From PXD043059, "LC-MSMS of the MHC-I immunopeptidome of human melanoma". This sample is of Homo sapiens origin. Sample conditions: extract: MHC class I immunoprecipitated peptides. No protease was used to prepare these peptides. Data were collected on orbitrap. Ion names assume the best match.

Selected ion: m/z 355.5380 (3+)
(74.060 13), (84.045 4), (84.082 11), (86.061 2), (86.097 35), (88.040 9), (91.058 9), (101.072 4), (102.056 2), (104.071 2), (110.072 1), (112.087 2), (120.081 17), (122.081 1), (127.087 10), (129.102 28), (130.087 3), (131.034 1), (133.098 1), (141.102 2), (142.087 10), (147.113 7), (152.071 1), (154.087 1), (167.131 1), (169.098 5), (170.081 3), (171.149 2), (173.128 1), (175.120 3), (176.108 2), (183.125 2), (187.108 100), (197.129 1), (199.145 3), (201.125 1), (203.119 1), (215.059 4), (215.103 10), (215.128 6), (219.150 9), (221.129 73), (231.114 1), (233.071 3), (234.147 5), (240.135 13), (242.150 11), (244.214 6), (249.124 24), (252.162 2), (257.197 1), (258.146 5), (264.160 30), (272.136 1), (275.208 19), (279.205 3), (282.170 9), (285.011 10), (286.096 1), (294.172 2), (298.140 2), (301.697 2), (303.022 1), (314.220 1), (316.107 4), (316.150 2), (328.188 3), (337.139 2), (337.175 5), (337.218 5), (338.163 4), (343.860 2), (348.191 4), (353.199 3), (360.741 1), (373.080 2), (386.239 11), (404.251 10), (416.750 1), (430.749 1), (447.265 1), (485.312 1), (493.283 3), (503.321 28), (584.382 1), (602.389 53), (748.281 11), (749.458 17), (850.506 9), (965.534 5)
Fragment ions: 147.113 (y1 +K), 74.060 (y1^2), 275.208 (y2 +K), 404.251 (y3 +E), 503.321 (y4 +V), 252.162 (y4^2), 602.389 (y5 +V), 301.697 (y5^2), 749.458 (y6 +F), 850.506 (y7 +T), 215.103 (b2 +DV), 316.150 (b3 +T), 129.102 (y1-H2O), 130.087 (y1-NH3), 257.197 (y2-H2O), 386.239 (y3-H2O), 485.312 (y4-H2O), 584.382 (y5-H2O), 416.750 (y7-H2O^2), 298.140 (b3-H2O), 88.040 (a1), 187.108 (a2), 171.149 (internal VV-CO), 173.128 (internal VT-CO), 199.145 (internal VV), 201.125 (internal VT), 221.129 (internal TF-CO), 231.114 (internal TF-H2O), 240.135 (internal EK-H2O), 249.124 (internal TF), 258.146 (internal EK), 328.188 (internal VVE), 348.191 (internal VTF), 84.045 (Imm-E-H2O), 84.082 (Imm-K-NH3), 102.056 (Imm-E), 120.081 (Imm-F)
Sequences that fit:
  DVTFVVEKK [99%]
Modified residues: none
Formula: C49H81N11O15
Error: +0.8 ppm
Intensity explained: 66%
Backbone bonds with an ion: 7 of 8
From protein: BTB/POZ domain-containing protein 9 (BTBD9, Q96Q07)
Organism: Homo sapiens
Neutral mass: 1063.592 Da
Residues whose order the peaks leave open: D1-V2